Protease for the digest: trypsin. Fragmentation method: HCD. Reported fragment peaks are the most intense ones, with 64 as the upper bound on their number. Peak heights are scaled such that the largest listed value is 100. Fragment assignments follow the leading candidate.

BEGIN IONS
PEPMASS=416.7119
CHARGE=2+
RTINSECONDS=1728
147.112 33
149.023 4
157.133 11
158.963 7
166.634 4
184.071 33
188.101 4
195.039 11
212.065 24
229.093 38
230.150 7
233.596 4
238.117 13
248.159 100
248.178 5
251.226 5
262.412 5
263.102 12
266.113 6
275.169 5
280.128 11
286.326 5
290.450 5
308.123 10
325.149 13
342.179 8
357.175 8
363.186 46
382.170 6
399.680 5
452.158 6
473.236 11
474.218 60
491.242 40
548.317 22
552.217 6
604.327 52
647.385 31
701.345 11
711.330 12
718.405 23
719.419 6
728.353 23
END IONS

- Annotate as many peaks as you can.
  147.112,y(1)
212.065,b(2)-NH3
229.093,b(2)
230.150,y(2)-H2O
248.159,y(2)
325.149,b(3)-NH3
342.179,b(3)
357.175,internal-LQD
363.186,y(3)
473.236,y(4)-H2O
474.218,y(4)-NH3
491.242,y(4)
604.327,y(5)
701.345,y(6)-NH3

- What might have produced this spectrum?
  NNLQDTK
Match probability: 99%

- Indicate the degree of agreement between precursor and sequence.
  Referenced to the computed m/z of 416.7116, the error is +0.7 ppm.

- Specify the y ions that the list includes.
  y1, y2, y3, y4 and y5.

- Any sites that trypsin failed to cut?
  Zero missed sites.

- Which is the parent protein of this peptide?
  DM2 domain-containing protein (B9G79_12140, A0A1Z3N9W9, Bdellovibrio bacteriovorus), residues 98 to 104.